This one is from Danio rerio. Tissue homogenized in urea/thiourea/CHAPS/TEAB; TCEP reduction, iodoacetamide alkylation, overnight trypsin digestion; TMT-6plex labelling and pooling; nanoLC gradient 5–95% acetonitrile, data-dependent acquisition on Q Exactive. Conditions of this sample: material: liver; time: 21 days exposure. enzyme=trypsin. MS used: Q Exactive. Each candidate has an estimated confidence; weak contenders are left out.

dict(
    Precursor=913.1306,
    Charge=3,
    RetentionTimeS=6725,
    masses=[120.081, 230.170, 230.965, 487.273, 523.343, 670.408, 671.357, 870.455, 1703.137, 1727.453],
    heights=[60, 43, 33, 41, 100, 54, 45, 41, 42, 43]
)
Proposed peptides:
- [TMT6plex]-ADAPSAQMSFTFASPTEVFFK[TMT6plex] - very likely, 90%
Mods: a TMT 6/10/11-plex tag on the N-terminus and a TMT 6/10/11-plex tag on K21
Elemental formula: C121[13C]8H191N25[15N]2O36S
Mass error: -6.4 ppm
Intensity explained: 77%
Bond coverage: 5 of 20
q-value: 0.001
Protein match: ATP synthase F(1) complex subunit delta, mitochondrial (atp5f1d, Q6P1J5)
Position in protein: 22-42
Taxon: Danio rerio
Neutral mass: 2736.370 Da
Residues whose order the peaks leave open: A1-A3, P4-S5, A6-Q7, M8-V18, F20-K21
Peaks accounted for: 523.343 y2 +FK[TMT6plex]; 670.408 y3 +F; 487.273 b3 +[TMT6plex]-ADA; 671.357 b5 +PS; 870.455 b7 +AQ; 120.081 immonium F; 230.170 cleaved tag